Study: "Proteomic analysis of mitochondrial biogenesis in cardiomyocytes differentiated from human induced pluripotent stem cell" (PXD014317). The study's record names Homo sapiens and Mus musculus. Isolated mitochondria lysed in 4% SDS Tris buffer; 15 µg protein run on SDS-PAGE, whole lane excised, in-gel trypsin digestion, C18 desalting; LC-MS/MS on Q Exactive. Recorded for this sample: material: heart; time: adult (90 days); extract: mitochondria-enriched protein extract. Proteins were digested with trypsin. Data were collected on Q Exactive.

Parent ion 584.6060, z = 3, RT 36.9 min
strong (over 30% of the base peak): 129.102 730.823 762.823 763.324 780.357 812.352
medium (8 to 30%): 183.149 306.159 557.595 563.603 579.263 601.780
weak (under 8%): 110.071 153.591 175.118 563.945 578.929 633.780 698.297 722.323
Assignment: KVEEVRDAM[Oxidation]ENEMR, strong, 85%
Chemical formula: C69H118N22O27S2
Theoretical neutral mass: 1750.7978 Da
Matched intensity: 62%
Bonds covered: 6 of 13
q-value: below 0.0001
Protein: MICOS complex subunit Mic60 (Immt, Q8CAQ8)
Residues: 466-479
Species: Mus musculus
Order not fixed by the main ion series: V5-E12
Peak annotations: 175.118 [y1]; 306.159 [y2]; 633.780 [y10²⁺]; 698.297 [y11²⁺]; 762.823 [y12²⁺]; 812.352 [y13²⁺]; 601.780 [y10-CH4SO²⁺]; 730.823 [y12-CH4SO²⁺]; 780.357 [y13-CH4SO²⁺]; 578.929 [p-NH3³⁺]; 763.324 [y12²⁺ isotope]